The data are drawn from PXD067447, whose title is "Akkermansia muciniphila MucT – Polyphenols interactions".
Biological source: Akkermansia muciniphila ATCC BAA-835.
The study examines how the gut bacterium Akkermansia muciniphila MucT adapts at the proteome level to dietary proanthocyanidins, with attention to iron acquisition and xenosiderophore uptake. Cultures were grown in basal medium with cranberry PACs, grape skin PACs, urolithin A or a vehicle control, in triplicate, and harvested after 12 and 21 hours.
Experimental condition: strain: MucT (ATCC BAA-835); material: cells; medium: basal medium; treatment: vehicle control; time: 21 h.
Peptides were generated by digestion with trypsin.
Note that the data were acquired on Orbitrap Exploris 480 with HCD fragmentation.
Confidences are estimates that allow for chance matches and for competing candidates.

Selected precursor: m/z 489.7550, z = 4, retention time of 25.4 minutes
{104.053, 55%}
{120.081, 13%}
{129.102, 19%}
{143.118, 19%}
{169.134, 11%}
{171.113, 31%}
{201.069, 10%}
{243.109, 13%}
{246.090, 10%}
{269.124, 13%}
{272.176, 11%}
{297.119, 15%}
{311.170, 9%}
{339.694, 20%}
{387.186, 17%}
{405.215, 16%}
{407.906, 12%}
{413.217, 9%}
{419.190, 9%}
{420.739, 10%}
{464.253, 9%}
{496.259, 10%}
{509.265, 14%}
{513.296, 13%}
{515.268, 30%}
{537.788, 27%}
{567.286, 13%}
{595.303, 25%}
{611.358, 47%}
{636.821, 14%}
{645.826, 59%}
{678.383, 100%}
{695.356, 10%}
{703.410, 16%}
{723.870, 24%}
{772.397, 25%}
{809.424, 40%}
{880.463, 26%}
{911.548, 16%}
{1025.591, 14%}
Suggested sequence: ANGAVPGVTDFSHTLDRAK (prob. 0.99)
Mods: none | Formula: C84H134N26O28 | Protein's organism: Akkermansia muciniphila
What each peak is:
120.081: Imm-F
129.102: y1-H2O+
243.109: b3+
297.119: b4-NH3+
413.217: b5+
420.739: y7++
464.253: y8++
515.268: y14+++
537.788: y9++
567.286: b7+
595.303: y10++
636.821: y11-H2O++
645.826: y11++
695.356: y12++
703.410: y6+
723.870: y13++
772.397: y14++